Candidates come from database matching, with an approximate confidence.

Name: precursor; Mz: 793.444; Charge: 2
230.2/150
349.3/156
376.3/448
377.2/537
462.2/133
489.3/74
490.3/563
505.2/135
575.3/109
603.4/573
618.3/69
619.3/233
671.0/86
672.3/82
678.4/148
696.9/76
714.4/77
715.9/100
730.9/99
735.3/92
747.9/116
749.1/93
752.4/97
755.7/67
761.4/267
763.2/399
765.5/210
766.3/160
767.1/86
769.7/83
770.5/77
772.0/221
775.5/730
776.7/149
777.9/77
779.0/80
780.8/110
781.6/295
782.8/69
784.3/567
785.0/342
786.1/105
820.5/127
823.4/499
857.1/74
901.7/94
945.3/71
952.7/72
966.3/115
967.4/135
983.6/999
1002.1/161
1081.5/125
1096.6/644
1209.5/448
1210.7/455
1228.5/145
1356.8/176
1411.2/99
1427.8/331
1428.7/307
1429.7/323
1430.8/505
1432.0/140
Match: [TMT6plex]-FLLC[Carbamidomethyl]GFNEK[TMT6plex] (confidence 0.99)
PTMs: a TMT 6/10/11-plex tag on the N-terminus, carbamidomethylation on C4 and a TMT 6/10/11-plex tag on K9
Elemental formula: C68[13C]8H118N14[15N]2O18S
Theoretical neutral mass: 1584.8740 Da
Bond coverage: 8 of 8
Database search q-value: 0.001
Residues the ladder does not order: none
Peak annotations:
983.6  y6
1096.6  y7
603.4  b3
784.3  precursor-H2O²⁺
490.3  b2
377.2  b1
823.4  y5
1210.7  b8
1209.5  y8
376.3  y1
763.2  b4
619.3  y3
349.3  a1
967.4  b6
505.2  y2
462.2  a2
820.5  b5
1081.5  b7
966.3  y6-NH3
575.3  a3

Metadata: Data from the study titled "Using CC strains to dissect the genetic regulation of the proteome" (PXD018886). Organism: Mus musculus. Sample details: material: liver; strain: Collaborative Cross inbred strains (mixed); mixed: 10 Collaborative Cross mice of both sexes plus pooled reference channel. Digestion was done with trypsin. Fragmentation was carried out by CID, with Orbitrap Fusion Lumos as the instrument. Fragments were measured at unit resolution, so match them within 0.5 m/z.